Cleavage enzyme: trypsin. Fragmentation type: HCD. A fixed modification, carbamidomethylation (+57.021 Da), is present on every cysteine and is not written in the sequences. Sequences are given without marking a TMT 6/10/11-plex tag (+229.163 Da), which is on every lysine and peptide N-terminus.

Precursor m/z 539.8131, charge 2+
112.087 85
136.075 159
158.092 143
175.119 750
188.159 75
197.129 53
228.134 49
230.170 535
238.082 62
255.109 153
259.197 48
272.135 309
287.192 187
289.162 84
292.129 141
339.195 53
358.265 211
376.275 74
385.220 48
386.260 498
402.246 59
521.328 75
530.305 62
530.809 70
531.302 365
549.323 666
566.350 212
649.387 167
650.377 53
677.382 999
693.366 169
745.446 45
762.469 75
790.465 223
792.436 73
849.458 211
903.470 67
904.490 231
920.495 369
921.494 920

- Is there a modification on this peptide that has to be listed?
  No, none to report.

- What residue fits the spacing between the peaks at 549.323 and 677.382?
  Difference 128.059, in line with glutamine (Q) (residue mass 128.059).

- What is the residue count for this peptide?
  Its length is 7 residues.

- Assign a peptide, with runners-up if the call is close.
  GVYQINR (confidence 0.99)

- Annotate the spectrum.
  [(112.09, "Imm-R-NH3"), (136.08, "Imm-Y"), (158.09, "y1-NH3"), (175.12, "y1"), (228.13, "internal IN"), (230.17, "whole tag"), (259.20, "a1"), (272.14, "y2-NH3"), (287.19, "b1"), (289.16, "y2"), (292.13, "internal YQ"), (358.27, "a2"), (385.22, "y3-NH3"), (386.26, "b2"), (402.25, "y3"), (521.33, "a3"), (530.31, "y4"), (530.81, "parent-H2O^2+"), (531.30, "parent-NH3^2+"), (549.32, "b3"), (649.39, "a4"), (677.38, "b4"), (693.37, "y5"), (762.47, "a5"), (790.47, "b5"), (792.44, "y6")]